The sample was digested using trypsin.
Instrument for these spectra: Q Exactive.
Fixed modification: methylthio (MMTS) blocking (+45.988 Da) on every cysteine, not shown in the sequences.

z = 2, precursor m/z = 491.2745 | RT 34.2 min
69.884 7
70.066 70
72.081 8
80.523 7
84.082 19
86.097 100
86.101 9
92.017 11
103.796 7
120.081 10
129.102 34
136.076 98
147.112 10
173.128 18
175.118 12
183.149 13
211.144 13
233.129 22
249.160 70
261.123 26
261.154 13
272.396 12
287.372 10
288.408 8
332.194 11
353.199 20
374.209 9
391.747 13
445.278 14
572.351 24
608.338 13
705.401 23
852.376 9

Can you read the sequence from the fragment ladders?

Given a precursor m/z of 491.2745 and a charge of 2+, the neutral mass equals 980.534 Da.

Here is the y series, read from the C-terminus and starting from water plus a proton (19.018):
y1 147.112: +128.094 = K
y2 261.154: +114.042 = N
y3 332.194: +71.040 = A
y4 445.278: +113.084 = L/I
y5 608.338: +163.060 = Y
y6 705.401: +97.063 = P
Last y -> MH+ (whole peptide): 276.14 = perhaps L/I + Y (order unknown)

Partial sequence: <gap 276.14>PYLANK. Any L could be I.

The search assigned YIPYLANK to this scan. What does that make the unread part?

YI accounts for the 276.14 gap (calc. 276.147).
The whole peptide comes to 980.533 Da, against 980.534 measured.

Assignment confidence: 0.99
What each peak is: 70.07 -> immonium P | 84.08 -> immonium K-NH3 | 86.10 -> immonium L/I | 129.10 -> y1-H2O+ | 136.08 -> immonium Y | 147.11 -> y1+ | 183.15 -> int. IP-CO | 211.14 -> int. IP | 233.13 -> int. PY-CO | 249.16 -> a2+ | 261.12 -> int. PY | 261.15 -> y2+ | 332.19 -> y3+ | 353.20 -> y6++ | 374.21 -> b3+ | 445.28 -> y4+ | 608.34 -> y5+ | 705.40 -> y6+